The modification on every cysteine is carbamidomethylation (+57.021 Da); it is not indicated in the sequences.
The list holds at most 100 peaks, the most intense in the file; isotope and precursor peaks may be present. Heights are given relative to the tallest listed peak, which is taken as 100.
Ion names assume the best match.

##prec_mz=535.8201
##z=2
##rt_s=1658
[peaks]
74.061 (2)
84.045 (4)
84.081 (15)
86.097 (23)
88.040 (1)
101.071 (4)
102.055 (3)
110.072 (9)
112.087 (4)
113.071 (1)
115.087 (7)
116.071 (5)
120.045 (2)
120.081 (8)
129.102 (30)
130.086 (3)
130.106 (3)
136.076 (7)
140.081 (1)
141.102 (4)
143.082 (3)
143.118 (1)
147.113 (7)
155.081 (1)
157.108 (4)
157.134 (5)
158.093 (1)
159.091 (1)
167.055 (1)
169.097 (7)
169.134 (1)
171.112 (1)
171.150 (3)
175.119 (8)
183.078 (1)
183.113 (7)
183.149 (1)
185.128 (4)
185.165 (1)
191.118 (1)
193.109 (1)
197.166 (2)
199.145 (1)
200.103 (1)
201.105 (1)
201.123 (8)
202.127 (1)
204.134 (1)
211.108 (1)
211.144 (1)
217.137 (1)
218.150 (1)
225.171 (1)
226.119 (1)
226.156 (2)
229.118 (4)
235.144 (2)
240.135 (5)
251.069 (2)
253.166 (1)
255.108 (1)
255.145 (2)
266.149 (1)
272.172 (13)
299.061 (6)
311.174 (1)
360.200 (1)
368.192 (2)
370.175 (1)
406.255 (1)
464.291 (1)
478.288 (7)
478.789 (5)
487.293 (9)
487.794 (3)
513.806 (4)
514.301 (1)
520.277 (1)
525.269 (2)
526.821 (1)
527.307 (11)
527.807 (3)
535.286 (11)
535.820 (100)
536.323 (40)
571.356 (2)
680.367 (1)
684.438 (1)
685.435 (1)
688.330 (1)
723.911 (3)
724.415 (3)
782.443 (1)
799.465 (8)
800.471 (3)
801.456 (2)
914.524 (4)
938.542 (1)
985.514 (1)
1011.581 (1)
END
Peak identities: 116.071 [y1+] | 272.172 [y2+] | 801.456 [y7+] | 914.524 [y8+] | 571.356 [b5+] | 684.438 [b6+] | 799.465 [b7+] | 478.288 [b8++] | 255.145 [y2-NH3+] | 370.175 [y3-NH3+] | 253.166 [b2-NH3+] | 782.443 [b7-NH3+] | 938.542 [b8-NH3+] | 526.821 [parent-H2O++] | 527.307 [parent-NH3++] | 535.820 [parent++] | 74.061 [immonium T] | 86.097 [immonium L/I] | 88.040 [immonium D] | 112.087 [immonium R-NH3] | 478.789 [b8++ isotope] | 527.807 [parent-NH3++ isotope] | 536.323 [parent++ isotope] | 800.471 [b7+ isotope]
Best candidate: RLVTTLDRP (near certain, 99%)
PTMs: none; Intensity explained: 49%; Cleavages seen: 6 of 8; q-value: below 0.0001; Protein's organism: Myxococcus xanthus

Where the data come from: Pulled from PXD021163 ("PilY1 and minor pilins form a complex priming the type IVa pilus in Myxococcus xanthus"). Source species: Myxococcus xanthus DK 1622. Recorded for this sample: strain: DK1622 derivative. Cleavage enzyme: trypsin. MS instrument: Q Exactive.